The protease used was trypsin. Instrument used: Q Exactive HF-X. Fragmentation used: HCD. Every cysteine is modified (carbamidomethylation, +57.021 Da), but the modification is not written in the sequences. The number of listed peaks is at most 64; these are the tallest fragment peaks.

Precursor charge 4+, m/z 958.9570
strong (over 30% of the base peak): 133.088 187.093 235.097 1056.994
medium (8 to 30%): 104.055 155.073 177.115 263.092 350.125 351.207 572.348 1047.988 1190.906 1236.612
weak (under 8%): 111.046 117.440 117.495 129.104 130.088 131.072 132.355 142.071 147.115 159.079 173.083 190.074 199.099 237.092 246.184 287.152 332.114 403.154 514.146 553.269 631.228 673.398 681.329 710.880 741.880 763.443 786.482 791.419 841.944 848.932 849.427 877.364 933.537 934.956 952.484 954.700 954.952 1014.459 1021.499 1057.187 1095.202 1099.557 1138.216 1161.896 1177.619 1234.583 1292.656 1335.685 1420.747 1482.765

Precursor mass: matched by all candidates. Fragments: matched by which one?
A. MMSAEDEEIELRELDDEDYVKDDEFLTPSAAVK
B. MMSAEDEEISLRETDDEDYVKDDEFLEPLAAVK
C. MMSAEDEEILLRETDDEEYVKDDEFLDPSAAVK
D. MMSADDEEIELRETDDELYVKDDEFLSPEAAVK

Option A. Matched b and y ions by option: 19 for A, 9 for B, 11 for C and 8 for D.

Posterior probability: 0.99
What each peak is:
a2	235.097
y31^3	1190.906
b2	263.092
imm. M	104.055
y6	572.348
b3	350.125
y1-18	129.104
y7	673.398
y30^3	1161.896
y1	147.115
y29^3	1138.216
y12	1292.656
y13^2	710.880
y32^3	1234.583
y28^3	1095.202
b4-18	403.154
y8	786.482
y18^2	1021.499
b3-18	332.114
y2	246.184
y15^2	841.944
precursor-17^4+i	954.952
y18^3	681.329
y13	1420.747
y1-17	130.088
y11	1177.619
precursor-17^4	954.700